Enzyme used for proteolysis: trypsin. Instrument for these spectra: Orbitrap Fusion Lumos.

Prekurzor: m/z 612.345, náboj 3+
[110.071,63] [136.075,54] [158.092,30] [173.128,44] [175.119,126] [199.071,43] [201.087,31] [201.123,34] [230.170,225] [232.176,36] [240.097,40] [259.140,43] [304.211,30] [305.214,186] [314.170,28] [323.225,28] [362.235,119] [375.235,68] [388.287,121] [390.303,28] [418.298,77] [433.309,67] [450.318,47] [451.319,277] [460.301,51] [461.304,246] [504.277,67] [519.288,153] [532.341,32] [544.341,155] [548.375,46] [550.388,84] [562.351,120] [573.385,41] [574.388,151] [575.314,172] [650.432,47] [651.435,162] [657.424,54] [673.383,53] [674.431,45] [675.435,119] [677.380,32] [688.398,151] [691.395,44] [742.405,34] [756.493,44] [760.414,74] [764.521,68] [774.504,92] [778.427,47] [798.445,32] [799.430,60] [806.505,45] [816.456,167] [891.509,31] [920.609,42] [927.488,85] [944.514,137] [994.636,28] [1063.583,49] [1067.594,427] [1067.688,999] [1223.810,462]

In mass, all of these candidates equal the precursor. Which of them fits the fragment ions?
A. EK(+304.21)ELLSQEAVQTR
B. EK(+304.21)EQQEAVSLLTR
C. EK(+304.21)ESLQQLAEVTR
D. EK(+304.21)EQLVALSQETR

C: EK(+304.21)ESLQQLAEVTR. In terms of matched b and y ions, the counts are 3 for A, 3 for B, 11 for C and 3 for D.

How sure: 99%
Peak identities:
y(1)-NH3	158.092
y(1)	175.119
y(2)-NH3	259.140
cleaved tag	305.214
int(LAE)	314.170
y(3)	375.235
y(4)	504.277
b(2)-H2O	544.341
b(2)	562.351
y(5)	575.314
b(3)-H2O	673.383
y(6)	688.398
b(3)	691.395
b(4)-H2O	760.414
b(4)	778.427
y(7)-H2O	798.445
y(7)-NH3	799.430
y(7)	816.456
b(5)	891.509
y(8)-NH3	927.488
y(8)	944.514